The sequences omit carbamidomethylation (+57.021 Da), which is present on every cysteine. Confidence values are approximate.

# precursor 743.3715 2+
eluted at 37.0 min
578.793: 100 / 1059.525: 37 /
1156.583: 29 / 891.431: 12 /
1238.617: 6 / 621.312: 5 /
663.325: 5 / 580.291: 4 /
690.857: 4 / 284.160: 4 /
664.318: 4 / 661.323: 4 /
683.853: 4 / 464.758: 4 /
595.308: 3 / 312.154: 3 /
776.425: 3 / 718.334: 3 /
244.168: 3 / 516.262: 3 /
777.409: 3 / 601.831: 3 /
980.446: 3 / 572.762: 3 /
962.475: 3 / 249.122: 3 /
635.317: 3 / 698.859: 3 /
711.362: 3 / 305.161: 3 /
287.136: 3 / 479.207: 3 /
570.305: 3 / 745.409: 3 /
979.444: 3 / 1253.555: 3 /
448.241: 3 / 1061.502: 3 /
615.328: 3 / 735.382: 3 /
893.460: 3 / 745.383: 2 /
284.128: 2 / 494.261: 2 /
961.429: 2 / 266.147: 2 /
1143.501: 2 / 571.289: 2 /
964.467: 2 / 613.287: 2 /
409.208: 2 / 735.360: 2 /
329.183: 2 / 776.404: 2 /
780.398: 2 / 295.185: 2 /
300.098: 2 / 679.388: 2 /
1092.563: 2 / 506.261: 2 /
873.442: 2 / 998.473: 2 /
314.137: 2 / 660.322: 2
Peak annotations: 448.241 -> y4; 663.325 -> y6 +TN; 776.404 -> y7 +I; 891.431 -> y8 +D; 962.475 -> y9 +A; 1059.525 -> y10 +P; 1156.583 -> y11 +P; 578.793 -> y11^2+; 595.308 -> b6; 312.154 -> b3-H2O; 409.208 -> b4-H2O; 506.261 -> b5-H2O; 266.147 -> PPA internal; 287.136 -> TNA internal; 329.183 -> ITN internal; 494.261 -> PPADI internal
First choice: DLTPPADITNAMAR
How sure: 99%
Formula: C62H104N18O22S
Calculated mass: 1484.7293 Da
Matched intensity: 61%
Protein match: Protein QmcA (CCNA_03485, A0A0H3CDE5)
Protein's organism: Caulobacter vibrioides
Neutral mass: 1484.728 Da
Residues whose order the peaks leave open: D1-T3, T9-N10, A11-R14

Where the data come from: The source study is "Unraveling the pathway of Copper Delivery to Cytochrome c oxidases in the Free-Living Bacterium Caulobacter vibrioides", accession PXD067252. Organism: Caulobacter vibrioides NA1000. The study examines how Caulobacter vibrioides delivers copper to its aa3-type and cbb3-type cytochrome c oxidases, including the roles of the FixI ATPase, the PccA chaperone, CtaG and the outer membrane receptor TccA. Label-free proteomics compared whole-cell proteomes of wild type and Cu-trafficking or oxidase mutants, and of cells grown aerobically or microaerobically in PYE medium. Experimental condition: strain: NA1000; material: whole cells. Peptides were generated by digestion with trypsin. Source instrument: timsTOF Pro.